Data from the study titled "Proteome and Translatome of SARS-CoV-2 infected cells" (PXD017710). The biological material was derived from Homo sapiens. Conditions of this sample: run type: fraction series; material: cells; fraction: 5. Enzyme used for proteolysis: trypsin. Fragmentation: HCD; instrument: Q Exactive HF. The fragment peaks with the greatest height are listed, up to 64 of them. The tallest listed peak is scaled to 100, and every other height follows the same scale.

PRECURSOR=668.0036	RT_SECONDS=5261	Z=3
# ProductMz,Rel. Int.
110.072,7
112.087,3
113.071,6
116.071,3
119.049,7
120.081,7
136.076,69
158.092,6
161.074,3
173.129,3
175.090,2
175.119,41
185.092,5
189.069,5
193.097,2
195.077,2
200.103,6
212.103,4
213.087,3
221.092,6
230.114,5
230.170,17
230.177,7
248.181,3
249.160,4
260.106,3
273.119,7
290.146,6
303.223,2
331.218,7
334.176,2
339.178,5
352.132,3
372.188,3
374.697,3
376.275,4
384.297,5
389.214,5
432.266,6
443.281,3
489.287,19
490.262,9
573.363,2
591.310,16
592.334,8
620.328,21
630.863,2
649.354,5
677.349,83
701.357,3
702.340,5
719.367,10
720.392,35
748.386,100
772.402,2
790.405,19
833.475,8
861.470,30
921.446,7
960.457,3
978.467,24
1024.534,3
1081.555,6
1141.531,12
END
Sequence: (tmt)-TTGMGAIYGMAQTTVDR
Reliability: 99%
Mods: a TMT 6/10/11-plex tag on the N-terminus | Chemical formula: C81[13C]4H141N22[15N]O28S2 | Calculated mass: 2000.9862 Da | Precursor mass error: +1.4 ppm | Intensity explained: 88% | Backbone bonds with an ion: 16 of 16 | Source protein: Sphingosine-1-phosphate lyase 1 (SGPL1, O95470) | Species: Homo sapiens | Measured neutral mass: 2000.989 Da
Ion assignments: imm R-NH3 112.087; imm Y 136.076; y1-NH3 158.092; internal-GM-CO 161.074; y1 175.119; internal-GM 189.069; internal-YG-CO 193.097; internal-AQ 200.103; internal-QT-H2O 212.103; internal-YG 221.092; internal-QT 230.114; cleaved tag 230.170; internal-MGA 260.106; y2-NH3 273.119; y2 290.146; a1 303.223; b1 331.218; internal-IYG 334.176; internal-YGM 352.132; y3-NH3 372.188; y3 389.214; b2 432.266; b3 489.287; y4 490.262; y5 591.310; a4 592.334; b4 620.328; a5 649.354; b5 677.349; y6-H2O 701.357; y6-NH3 702.340; y6 719.367; a6 720.392; b6 748.386; y7-H2O 772.402; y7 790.405; a7 833.475; b7 861.470; y8 921.446; y9-H2O 960.457; y9 978.467; b8 1024.534; b9 1081.555; y10 1141.531